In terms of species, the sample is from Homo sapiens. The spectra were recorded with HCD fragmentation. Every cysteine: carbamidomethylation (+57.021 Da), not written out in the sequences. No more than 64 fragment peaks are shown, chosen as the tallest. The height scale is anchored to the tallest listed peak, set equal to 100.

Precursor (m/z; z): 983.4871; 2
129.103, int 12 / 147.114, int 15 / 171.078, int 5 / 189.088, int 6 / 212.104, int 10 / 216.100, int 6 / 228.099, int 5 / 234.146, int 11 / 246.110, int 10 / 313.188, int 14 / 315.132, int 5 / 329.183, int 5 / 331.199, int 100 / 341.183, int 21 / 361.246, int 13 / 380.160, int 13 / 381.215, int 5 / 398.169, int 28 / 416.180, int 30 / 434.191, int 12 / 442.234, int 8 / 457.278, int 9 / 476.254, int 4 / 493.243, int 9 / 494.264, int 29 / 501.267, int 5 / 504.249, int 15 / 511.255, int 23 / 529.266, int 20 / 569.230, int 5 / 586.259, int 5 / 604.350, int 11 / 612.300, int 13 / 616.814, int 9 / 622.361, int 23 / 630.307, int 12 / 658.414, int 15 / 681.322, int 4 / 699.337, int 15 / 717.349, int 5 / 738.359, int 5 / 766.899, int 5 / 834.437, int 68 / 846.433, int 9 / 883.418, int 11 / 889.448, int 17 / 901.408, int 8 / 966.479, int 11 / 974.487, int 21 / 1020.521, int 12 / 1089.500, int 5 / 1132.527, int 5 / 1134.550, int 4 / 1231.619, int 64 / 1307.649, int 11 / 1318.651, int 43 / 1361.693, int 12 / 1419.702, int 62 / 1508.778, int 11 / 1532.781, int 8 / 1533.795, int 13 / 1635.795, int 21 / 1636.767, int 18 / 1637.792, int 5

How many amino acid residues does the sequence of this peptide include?
Its length is 18 residues.

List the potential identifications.
STSGTITSPNWPDKYPSK (98%)

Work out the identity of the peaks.
129.103 y1-H2O
147.114 y1
171.078 b2-H2O
189.088 b2
212.104 int. PN
228.099 int. TSG-H2O
234.146 y2
246.110 int. TSG
313.188 y3-H2O
315.132 b4-H2O
331.199 y3
341.183 int. PDK
416.180 b5-H2O
434.191 b5
476.254 y4-H2O
494.264 y4
504.249 int. PDKY
529.266 b6-H2O
604.350 y5-H2O
622.361 y5
630.307 b7-H2O
717.349 b8-H2O
738.359 int. PNWPDK
766.899 y13²⁺
834.437 y7
889.448 y16²⁺
974.487 precursor-H2O²⁺
1020.521 y8
1132.527 b11
1231.619 y10
1318.651 y11
1419.702 y12
1532.781 y13
1533.795 y13 iso1

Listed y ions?
y1, y2, y3, y4, y5, y7, y8, y10, y11, y12, y13 and y16.

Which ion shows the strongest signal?
Identity of m/z 331.199: y3 - the last 3 residues (PSK), charge 1+.

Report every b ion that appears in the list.
b2, b5 and b11.